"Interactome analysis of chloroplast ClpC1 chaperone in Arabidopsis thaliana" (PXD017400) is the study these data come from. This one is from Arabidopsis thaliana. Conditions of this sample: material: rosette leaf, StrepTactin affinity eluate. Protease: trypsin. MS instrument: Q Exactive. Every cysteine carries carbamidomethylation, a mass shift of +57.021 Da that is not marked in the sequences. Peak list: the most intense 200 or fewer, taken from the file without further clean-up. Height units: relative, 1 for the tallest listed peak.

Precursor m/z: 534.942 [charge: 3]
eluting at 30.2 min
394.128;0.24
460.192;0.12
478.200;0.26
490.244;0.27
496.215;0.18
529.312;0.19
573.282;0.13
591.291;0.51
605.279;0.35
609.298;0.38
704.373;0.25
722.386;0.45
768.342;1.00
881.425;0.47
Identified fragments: YDD internal at 394.128, b(4)-H2O at 478.200, b(4) at 496.215, b(5)-H2O at 591.291, y(5) at 605.279, b(5) at 609.298, b(6)-H2O at 704.373, b(6) at 722.386, y(6) at 768.342, y(7) at 881.425
Possible peptides:
- EQHTLIIYDDLS(fo)K [0.85]
- another sequence or form [0.15]
Chemical formula: C71H111N17O25; Calculated monoisotopic mass: 1601.7937 Da; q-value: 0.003